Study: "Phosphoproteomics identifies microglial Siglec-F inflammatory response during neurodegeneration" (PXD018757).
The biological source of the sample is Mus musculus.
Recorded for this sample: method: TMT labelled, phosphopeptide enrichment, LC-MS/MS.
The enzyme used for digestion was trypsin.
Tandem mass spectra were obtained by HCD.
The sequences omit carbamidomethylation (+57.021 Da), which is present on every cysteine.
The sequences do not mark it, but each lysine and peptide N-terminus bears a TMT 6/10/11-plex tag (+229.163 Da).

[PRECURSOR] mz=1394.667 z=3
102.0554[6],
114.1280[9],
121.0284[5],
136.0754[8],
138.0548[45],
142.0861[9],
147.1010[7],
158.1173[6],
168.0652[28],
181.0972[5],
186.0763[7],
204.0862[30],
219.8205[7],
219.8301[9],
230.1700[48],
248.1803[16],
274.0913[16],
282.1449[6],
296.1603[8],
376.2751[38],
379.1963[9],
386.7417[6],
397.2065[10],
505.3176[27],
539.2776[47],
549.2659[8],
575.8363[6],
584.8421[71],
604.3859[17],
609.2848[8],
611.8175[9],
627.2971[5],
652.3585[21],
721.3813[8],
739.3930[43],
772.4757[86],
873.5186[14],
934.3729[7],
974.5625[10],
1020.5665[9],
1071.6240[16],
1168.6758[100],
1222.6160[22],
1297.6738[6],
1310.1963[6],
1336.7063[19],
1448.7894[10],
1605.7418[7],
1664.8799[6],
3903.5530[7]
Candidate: GHDLSPLASDILTNTS(+79.97)GSMDEGDDYLPPTTPAVEK, 30%; else GHDLSPLASDILTNTSGS(+79.97)MDEGDDYLPPTTPAVEK, 25%; else GHDLSPLASDILTNT(+79.97)SGSMDEGDDYLPPTTPAVEK, 15%; else GHDLSPLASDILT(+79.97)NTSGSMDEGDDYLPPTTPAVEK, 15%; else anything else, 15%
Same sequence; the site is what is uncertain.
Precursor neutral mass: 4180.979 Da
Fragment ions (first sequence): E immonium at 102.06; Y immonium at 136.08; intact tag at 230.17; internal-PPT at 296.16; y_1 at 376.28; y_5^2 at 386.74; internal-PPTT at 397.21; y_2 at 505.32; b_3 at 539.28; y_9-H2O^2 at 575.84; y_9^2 at 584.84; y_3 at 604.39; b_10^2 at 611.82; b_4 at 652.36; b_5-H2O at 721.38; b_5 at 739.39; y_5 at 772.48; y_6 at 873.52; y_7 at 974.56; b_8 at 1020.57; y_8 at 1071.62; y_9 at 1168.68; b_10 at 1222.62; b_12 at 1448.79